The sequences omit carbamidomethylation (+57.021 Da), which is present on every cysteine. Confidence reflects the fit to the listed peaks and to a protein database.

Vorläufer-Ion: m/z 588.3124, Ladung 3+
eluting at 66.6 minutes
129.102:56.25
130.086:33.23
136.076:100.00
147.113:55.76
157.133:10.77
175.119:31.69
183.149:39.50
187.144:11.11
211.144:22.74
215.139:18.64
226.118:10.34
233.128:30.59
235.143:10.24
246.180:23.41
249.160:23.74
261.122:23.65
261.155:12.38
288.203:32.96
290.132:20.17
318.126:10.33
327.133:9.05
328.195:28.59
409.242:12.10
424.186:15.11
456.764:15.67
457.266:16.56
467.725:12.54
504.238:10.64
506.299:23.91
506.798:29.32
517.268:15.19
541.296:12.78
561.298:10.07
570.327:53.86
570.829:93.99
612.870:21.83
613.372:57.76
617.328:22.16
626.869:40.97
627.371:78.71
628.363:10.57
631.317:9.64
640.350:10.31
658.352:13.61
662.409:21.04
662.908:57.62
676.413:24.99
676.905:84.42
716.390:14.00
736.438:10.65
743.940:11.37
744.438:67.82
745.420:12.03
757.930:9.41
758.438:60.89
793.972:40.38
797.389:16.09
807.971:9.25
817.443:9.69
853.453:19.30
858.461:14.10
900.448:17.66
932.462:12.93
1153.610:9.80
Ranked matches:
1. IPPYYYIHVLDQNK | very strong, 99%
Mods: none | Monoisotopic mass: 1761.9090 Da | Error: +3.6 ppm | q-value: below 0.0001 | Species: Dreissena polymorpha | Observed mass: 1761.915 Da | Order not shown by the fragments: I1-P2, P3-Y6, D11-Q12
Marked peaks:
129.102 y1-H2O
130.086 y1-NH3
136.076 immonium Y
147.113 y1
183.149 a2
211.144 b2
261.155 y2
424.186 int PYY
504.238 y4
617.328 y5
716.390 y6
797.389 b6
853.453 y7

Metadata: Sample source (organism): Dreissena polymorpha. Proteolysis was carried out with trypsin. These spectra were measured on Q Exactive.